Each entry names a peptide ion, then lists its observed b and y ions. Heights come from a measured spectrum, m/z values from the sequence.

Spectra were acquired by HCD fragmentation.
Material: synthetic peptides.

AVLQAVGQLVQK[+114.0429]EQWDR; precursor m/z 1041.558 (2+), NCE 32
[171.11,17] b2
[175.12,14] y1
[284.20,13] b3
[290.15,6] y2
[412.26,15] b4
[476.23,12] y3
[483.29,34] b5
[582.36,10] b6
[604.28,18] y4
[639.38,4] b7
[733.33,21] y5
[750.88,4] y11(2+)
[767.44,5] b8
[800.42,3] y12(2+)
[835.93,2] y13(2+)
[880.53,6] b9
[956.51,3] y15(2+)
[975.46,21] y6
[979.59,1] b10
[1103.52,41] y7
[1202.59,45] y8
[1315.68,33] y9
[1443.73,17] y10
[1500.76,100] y11
[1599.82,37] y12
[1670.86,25] y13
[1798.92,5] y14

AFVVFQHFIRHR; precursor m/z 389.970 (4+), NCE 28
[175.12,17] y1
[219.11,11] b2
[312.18,2] y2
[364.72,2] y5(2+)
[380.88,6] y8(3+)
[413.90,11] y9(3+)
[415.22,4] b7(2+)
[417.25,2] b4
[433.25,13] y6(2+)
[446.92,6] y10(3+)
[488.76,4] b8(2+)
[497.28,17] y7(2+)
[570.81,100] y8(2+)
[620.35,55] y9(2+)
[669.88,5] y10(2+)
[829.44,2] b7

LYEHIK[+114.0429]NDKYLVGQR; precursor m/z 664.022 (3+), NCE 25
[277.15,32] b2
[360.20,20] y3
[432.26,15] y7(2+)
[459.27,31] y4
[489.77,10] y8(2+)
[543.26,12] b4
[572.35,31] y5
[628.33,18] b9(2+)
[656.34,15] b5
[667.86,28] y10(2+)
[709.86,25] b10(2+)
[724.40,32] y11(2+)
[735.41,48] y6
[766.40,28] b11(2+)
[792.93,47] y12(2+)
[815.93,24] b12(2+)
[857.46,100] y13(2+)
[938.99,28] y14(2+)